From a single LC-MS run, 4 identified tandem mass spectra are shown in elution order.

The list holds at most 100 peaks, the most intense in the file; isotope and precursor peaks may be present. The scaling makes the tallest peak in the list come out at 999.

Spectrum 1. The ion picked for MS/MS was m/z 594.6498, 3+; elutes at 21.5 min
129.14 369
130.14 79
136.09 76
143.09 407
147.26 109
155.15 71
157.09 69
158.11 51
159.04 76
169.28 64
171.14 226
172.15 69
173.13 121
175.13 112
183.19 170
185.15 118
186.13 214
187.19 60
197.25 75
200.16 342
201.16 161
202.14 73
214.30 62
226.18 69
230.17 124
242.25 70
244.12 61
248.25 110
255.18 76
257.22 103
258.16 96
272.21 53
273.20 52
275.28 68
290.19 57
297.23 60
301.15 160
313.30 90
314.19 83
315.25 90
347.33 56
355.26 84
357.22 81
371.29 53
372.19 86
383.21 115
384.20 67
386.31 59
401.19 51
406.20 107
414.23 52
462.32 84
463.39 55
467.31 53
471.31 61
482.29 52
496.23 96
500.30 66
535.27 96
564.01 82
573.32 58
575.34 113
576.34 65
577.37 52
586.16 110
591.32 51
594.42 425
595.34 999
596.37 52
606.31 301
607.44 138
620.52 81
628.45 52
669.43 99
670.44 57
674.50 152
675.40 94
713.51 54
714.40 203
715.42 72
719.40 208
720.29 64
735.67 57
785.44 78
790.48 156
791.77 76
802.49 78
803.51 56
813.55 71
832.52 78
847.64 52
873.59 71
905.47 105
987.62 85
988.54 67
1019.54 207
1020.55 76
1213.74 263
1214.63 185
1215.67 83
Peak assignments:
175.13: y1
383.21: y3
496.23: y4
714.40: y6
813.55: y7
1213.74: y11
735.67: y14^2
200.16: b2
313.30: b3
535.27: b11^2
715.42: y6 M+1
1214.63: y11 M+1
Assignment: AQIAGKPSSEVSMIHAR
Confidence: 99%
Mods: none; Chemical formula: C75H128N24O24S; Neutral mass: 1780.928 Da; Specificity: one end was not made by the enzyme

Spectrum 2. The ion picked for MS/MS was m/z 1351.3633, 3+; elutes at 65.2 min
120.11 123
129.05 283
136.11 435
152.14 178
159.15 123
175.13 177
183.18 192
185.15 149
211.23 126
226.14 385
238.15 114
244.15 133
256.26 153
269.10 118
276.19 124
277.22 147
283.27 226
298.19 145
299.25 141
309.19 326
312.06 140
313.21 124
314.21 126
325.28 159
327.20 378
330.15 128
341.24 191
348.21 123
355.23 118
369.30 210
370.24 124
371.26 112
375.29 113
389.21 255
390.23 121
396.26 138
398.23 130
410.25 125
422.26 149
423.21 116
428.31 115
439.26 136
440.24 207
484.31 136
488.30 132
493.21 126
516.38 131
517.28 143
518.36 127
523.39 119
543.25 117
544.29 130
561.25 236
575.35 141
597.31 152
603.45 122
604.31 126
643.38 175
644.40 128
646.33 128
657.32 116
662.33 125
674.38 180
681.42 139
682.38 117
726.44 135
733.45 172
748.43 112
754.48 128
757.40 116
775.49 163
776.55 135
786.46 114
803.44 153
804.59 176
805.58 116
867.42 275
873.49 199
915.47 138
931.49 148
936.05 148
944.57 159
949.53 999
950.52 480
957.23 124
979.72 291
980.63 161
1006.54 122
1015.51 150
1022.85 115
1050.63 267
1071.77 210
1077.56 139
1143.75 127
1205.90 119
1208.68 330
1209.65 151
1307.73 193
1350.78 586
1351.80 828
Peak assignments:
276.19: y2
389.21: y3
518.36: y4
681.42: y5
949.53: y8
1050.63: y9
1208.68: y11
1307.73: y12
211.23: b2
298.19: b3
369.30: b4
597.31: b6
603.45: b11^2
979.72: b17^2
1071.77: b19^2
931.49: y8-18
183.18: a2
341.24: a4 or y5^2
120.11: immonium F
136.11: immonium Y
950.52: y8 M+1
1209.65: y11 M+1
Assignment: LPSALDNRPLKFEEFEALAPQTIYVSATPGNYELEK with an M+1 precursor
Confidence: 95%
Mods: none; Chemical formula: C185H284N44O58; Neutral mass: 4051.068 Da (M+1 peak)

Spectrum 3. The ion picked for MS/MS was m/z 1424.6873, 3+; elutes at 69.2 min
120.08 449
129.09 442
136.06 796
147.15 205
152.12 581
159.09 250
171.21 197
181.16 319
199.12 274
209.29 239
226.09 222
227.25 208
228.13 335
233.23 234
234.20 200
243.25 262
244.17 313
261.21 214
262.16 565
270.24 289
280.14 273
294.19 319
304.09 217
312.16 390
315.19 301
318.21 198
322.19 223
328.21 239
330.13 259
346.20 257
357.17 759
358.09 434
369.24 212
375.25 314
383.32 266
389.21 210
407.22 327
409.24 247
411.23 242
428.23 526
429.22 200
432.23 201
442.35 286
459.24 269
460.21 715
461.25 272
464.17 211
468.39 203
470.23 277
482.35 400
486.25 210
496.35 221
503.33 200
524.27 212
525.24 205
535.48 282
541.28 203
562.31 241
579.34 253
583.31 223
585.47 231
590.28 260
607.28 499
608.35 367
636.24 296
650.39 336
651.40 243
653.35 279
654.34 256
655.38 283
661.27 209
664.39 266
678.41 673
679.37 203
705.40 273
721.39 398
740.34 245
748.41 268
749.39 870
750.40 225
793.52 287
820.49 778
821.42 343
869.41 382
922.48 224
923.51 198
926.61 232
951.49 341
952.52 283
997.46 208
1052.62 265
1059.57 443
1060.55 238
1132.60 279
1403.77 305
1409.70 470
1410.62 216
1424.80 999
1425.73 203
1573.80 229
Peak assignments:
147.15: y1
294.19: y2
407.22: y3
535.48: y4
664.39: y5
793.52: y6
922.48: y7
1059.57: y8
1403.77: y11
926.61: y14^2
228.13: b2
357.17: b3
470.23: b4
541.28: b5
678.41: b6
749.39: b7
375.25: b7^2
820.49: b8
951.49: b9
1052.62: b10
1409.70: b13
705.40: b13^2
129.09: y1-18
389.21: y3-18
524.27: b5-17
661.27: b6-17
120.08: immonium F
136.06: immonium Y
159.09: immonium W
679.37: b6 M+1
750.40: b7 M+1
821.42: b8 M+1
1060.55: y8 M+1
1410.62: b13 M+1
Assignment: INELAHAAMTNQDYPTFNFLQWYVSEQHEEEKLFK with an M+1 precursor
Confidence: 90%
Mods: none; Chemical formula: C195H280N48O59S; Neutral mass: 4271.040 Da (M+1 peak)

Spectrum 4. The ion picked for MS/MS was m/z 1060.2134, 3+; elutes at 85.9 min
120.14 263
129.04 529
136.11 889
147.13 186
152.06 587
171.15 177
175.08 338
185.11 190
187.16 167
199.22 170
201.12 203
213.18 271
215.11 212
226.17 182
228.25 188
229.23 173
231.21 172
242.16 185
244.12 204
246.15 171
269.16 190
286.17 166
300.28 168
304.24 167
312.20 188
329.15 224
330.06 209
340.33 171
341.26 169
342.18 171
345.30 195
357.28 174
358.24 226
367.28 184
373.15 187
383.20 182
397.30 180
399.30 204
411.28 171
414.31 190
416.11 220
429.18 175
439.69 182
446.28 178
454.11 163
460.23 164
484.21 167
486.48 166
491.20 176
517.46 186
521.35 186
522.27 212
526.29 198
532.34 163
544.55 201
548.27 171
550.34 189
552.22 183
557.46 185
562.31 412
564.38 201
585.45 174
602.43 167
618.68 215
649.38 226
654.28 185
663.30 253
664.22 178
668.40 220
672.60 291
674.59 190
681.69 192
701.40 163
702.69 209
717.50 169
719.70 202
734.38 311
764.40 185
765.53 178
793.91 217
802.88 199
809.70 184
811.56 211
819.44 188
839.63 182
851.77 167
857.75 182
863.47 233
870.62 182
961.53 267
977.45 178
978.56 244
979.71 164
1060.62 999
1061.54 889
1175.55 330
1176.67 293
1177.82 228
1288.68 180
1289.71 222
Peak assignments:
175.08: y1
152.06: y2^2
562.31: y4
734.38: y6
961.53: y8
1175.55: y10
1288.68: y11
187.16: b2
550.34: b5
649.38: b6
764.40: b7
863.47: b8
977.45: b9
286.17: y2-17
532.34: b5-18
136.11: immonium Y
1176.67: y10 M+1
Assignment: VSLIHVDVNYSDLYTGLIDVNLGDMQKR with an M+1 precursor
Confidence: 85%
Other candidates: VSLIHVDVN[Deamidated]YSDLYTGLIDVNLGDMQKR (15%)
Mods: none; Chemical formula: C140H225N37O45S; Neutral mass: 3177.618 Da (M+1 peak)

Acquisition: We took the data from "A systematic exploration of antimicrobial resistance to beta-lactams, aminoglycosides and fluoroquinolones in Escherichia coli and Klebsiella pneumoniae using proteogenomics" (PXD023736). Sampled organism(s): Escherichia coli. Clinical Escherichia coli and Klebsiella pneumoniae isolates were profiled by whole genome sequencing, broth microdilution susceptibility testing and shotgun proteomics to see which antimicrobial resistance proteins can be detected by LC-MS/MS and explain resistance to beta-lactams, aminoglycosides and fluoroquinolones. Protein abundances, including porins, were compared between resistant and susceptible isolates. Overnight Mueller-Hinton II broth cultures pelleted; lysis in deoxycholate buffer with heat and sonication, reduction, alkylation, acetone precipitation, trypsin digestion; nano-LC C18 90-min gradient, Orbitrap Fusion Lumos DDA, HCD with ion trap MS/MS. Sample details: material: cell pellet; medium: Mueller-Hinton II broth; time: overnight culture. For digestion, trypsin was used. Data were collected with HCD fragmentation on Orbitrap Fusion Lumos. Fragment m/z values are accurate only to about 0.5.